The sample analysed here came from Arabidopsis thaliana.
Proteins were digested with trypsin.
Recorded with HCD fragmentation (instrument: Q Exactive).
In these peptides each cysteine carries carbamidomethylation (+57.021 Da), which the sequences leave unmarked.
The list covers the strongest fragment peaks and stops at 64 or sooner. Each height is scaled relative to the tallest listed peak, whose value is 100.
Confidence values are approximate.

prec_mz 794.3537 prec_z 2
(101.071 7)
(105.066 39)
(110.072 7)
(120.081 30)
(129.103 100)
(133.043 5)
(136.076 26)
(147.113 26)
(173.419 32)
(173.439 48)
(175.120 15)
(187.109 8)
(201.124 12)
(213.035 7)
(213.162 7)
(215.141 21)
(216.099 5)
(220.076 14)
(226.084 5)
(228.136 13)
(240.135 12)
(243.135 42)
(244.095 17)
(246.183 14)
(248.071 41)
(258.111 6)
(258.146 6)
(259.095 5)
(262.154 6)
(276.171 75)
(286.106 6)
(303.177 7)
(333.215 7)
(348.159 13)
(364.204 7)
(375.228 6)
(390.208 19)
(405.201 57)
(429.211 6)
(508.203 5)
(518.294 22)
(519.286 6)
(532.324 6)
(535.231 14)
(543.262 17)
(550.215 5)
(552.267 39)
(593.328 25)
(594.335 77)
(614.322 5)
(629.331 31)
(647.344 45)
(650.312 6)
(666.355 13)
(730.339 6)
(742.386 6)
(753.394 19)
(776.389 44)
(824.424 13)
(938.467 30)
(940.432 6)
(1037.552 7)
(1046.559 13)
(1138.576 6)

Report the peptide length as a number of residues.
14 amino acid residues.

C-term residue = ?
It is lysine (K).

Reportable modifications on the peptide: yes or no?
The answer is no.

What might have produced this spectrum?
- SCSDTVNASYQEVK, probability 99%

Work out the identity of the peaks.
mz,ion
101.071,imm(Q)
129.103,y1-H2O
133.043,imm(C(cam))
136.076,imm(Y)
147.113,y1
220.076,a2
246.183,y2
248.071,b2
375.228,y3
666.355,y5
753.394,y6
824.424,y7
938.467,y8
1037.552,y9
1138.576,y10

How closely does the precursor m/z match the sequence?
The m/z calculates to 794.3514, so the error is +2.9 ppm.

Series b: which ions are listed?
b2.